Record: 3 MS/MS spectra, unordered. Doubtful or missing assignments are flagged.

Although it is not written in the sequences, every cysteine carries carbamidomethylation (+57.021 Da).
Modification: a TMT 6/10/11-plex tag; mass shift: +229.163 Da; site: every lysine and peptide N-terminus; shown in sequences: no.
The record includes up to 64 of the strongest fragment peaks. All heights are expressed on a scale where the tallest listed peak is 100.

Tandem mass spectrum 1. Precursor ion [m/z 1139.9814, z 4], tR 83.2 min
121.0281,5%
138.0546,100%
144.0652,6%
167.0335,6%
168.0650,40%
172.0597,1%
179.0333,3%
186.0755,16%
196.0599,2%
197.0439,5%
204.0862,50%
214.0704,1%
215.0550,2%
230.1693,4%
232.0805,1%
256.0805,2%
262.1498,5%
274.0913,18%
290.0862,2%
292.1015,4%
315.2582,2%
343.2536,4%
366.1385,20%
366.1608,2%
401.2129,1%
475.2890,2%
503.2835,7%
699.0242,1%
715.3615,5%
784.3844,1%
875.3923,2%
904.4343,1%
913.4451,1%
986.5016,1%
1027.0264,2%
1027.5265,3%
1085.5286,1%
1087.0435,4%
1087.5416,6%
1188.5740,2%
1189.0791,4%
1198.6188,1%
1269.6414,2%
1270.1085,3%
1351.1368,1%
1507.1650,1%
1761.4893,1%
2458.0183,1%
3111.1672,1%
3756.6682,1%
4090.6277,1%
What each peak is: 138.05 ox HexNAc fragment, 204.09 ox HexNAc, 168.07 ox HexNAc-2H2O, 366.14 ox HexHexNAc, 274.09 ox NeuAc-H2O, 186.08 ox HexNAc-H2O, 503.28 b2, 1087.54 Y1²⁺ iso1, 144.07 ox HexNAc fragment, 715.36 b4, 262.15 y2, 292.10 ox NeuAc, 230.17 intact tag, 1189.08 Y2²⁺ iso1, 343.25 b1, 1087.04 Y1²⁺, 875.39 b5, 475.29 a2, 1269.64 b9, 1188.57 Y2²⁺, 315.26 a1, 1198.62 b8, 1085.53 b7
Possible peptides:
#1 LCPDCPLLAPLNDSR carrying about 2587 Da of N-glycan of unsettled composition (prob. 0.90)

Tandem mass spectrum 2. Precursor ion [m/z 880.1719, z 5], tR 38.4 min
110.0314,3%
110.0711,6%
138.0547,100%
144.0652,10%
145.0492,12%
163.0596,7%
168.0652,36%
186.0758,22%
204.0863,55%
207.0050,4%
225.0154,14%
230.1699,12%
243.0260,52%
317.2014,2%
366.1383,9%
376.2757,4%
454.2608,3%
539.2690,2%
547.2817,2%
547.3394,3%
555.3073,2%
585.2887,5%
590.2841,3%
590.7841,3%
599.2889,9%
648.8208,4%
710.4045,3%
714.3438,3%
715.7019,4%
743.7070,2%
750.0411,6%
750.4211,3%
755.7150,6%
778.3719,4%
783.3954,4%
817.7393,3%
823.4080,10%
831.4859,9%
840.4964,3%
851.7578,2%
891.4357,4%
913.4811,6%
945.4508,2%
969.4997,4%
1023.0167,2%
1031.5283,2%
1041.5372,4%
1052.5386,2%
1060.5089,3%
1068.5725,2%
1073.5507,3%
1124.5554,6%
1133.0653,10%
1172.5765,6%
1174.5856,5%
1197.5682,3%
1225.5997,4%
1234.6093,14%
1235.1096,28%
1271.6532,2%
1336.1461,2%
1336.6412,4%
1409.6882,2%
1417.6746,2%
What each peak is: 138.05 ox HexNAc fragment, 204.09 ox HexNAc, 168.07 ox HexNAc-2H2O, 1235.11 Y2²⁺ iso1, 186.08 ox HexNAc-H2O, 1234.61 Y2²⁺, 230.17 intact tag, 1133.07 Y1²⁺, 823.41 Y2³⁺, 144.07 ox HexNAc fragment, 366.14 ox HexHexNAc, 110.07 imm H, 755.72 Y1³⁺, 376.28 y1, 969.50 y6, 454.26 b2, 710.40 y4, 547.34 y3, 555.31 b3, 547.28 b8²⁺, 1031.53 Y0²⁺, 317.20 b1, 1068.57 y7
Possible peptides:
#1 SHTNTSHVMQYGNK with an N-glycan of about 2335 Da, composition not settled (prob. 0.90)

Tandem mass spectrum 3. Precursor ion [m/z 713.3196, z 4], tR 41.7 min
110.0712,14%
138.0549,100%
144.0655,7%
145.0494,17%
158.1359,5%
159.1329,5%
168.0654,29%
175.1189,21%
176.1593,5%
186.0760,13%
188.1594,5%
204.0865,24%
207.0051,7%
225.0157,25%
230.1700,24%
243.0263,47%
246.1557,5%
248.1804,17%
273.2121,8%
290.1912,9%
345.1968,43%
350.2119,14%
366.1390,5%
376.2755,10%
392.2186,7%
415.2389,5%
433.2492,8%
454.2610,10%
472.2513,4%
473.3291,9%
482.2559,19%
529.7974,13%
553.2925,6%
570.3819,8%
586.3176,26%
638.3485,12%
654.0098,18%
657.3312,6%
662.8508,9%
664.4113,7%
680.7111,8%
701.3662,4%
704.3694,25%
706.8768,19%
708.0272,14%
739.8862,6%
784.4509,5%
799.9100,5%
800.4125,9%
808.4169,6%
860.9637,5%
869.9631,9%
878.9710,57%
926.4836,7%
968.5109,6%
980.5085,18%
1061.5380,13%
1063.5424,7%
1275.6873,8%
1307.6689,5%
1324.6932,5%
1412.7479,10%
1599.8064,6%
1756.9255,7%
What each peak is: nothing assigned
Possible peptides: no confident match

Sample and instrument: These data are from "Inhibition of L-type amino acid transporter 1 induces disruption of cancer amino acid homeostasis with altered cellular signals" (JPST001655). The origin of the sample is Homo sapiens. Proteins were cut into peptides with trypsin. The instrument in this experiment was Q Exactive.